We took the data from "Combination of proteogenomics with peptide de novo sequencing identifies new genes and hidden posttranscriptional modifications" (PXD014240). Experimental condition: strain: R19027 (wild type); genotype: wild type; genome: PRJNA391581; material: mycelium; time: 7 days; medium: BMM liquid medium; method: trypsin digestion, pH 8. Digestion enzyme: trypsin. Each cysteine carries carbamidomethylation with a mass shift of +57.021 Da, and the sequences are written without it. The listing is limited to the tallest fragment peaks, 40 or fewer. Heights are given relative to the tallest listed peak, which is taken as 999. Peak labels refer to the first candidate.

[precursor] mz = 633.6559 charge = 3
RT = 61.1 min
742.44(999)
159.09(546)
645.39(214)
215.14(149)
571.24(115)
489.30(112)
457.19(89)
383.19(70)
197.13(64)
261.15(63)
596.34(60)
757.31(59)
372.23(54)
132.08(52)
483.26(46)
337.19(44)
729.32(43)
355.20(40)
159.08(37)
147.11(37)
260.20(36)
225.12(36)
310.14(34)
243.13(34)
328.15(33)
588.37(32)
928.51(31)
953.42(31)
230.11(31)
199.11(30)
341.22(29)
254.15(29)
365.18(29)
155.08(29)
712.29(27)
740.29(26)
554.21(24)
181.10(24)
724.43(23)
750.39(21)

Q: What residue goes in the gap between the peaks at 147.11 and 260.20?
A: Spacing 113.09 -> leucine or isoleucine (L/I), residue mass 113.08.

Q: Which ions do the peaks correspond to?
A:
| m/z | ion |
|---|---|
| 742.44 | y7 |
| 159.09 | imm. W |
| 645.39 | y6 |
| 215.14 | a2 |
| 571.24 | internal PTEEN |
| 489.30 | y4 |
| 457.19 | internal PTEE |
| 383.19 | b4-H2O |
| 596.34 | internal PGVTQL |
| 757.31 | internal PTEENW |
| 483.26 | internal PGVTQ |
| 355.20 | internal PGVT |
| 159.08 | internal GT |
| 147.11 | y1 |
| 260.20 | y2 |
| 225.12 | b2-H2O |
| 310.14 | internal PTE-H2O |
| 243.13 | b2 |
| 328.15 | internal PTE |
| 588.37 | y5 |
| 953.42 | b9-H2O |
| 230.11 | internal TQ |
| 199.11 | internal TP |
| 254.15 | internal PGV |
| 155.08 | internal PG |
| 181.10 | internal TP-H2O |
| 724.43 | y7-H2O |

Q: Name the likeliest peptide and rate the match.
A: EIGTPTEENWPGVTQLK, 0.99

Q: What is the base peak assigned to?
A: The ion observed at m/z 742.44 is y7. It represents the last 7 residues (PGVTQLK), charge 1+.

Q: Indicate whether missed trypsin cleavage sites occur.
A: No missed sites.

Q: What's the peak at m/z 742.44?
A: The ion observed at m/z 742.44 is y7. It represents the last 7 residues (PGVTQLK), charge 1+.

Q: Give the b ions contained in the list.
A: b2.